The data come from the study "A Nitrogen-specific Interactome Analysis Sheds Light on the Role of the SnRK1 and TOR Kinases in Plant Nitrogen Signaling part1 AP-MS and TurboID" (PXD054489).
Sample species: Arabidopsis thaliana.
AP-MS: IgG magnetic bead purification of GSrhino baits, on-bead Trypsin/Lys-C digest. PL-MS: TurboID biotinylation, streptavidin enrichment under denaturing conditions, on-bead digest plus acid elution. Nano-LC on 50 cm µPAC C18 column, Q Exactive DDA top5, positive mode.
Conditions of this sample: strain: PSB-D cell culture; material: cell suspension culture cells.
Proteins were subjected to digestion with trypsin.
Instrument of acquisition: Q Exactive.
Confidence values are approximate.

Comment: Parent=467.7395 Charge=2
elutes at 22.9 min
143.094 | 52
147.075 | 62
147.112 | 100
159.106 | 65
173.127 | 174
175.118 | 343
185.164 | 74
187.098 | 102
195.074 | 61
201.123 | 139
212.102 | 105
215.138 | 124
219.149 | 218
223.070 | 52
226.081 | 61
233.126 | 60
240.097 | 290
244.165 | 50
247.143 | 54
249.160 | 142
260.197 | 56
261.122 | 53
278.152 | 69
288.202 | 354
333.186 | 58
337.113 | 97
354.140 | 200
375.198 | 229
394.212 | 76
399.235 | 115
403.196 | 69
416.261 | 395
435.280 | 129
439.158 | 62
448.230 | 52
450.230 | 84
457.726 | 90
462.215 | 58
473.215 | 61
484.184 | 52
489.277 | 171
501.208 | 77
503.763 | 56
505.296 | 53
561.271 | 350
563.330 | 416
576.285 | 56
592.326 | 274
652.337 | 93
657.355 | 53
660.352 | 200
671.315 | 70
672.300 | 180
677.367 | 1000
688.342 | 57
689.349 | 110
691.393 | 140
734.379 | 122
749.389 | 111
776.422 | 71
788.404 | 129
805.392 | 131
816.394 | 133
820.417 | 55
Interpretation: EQNFQLR
Estimated confidence: 0.99
PTMs: none
Molecular formula: C40H63N13O13
Error: -2.5 ppm
Share of listed intensity explained: 40%
Cleavages seen: 5 of 6
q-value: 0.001
Stretches of unproven order: E1-Q2
Fragment assignments:
677.367 y5
563.330 y4
416.261 y3
288.202 y2
175.118 y1
240.097 b2-H2O
354.140 b3-H2O
660.352 y5-NH3
788.404 y6-NH3
399.235 y3-NH3
501.208 b4-H2O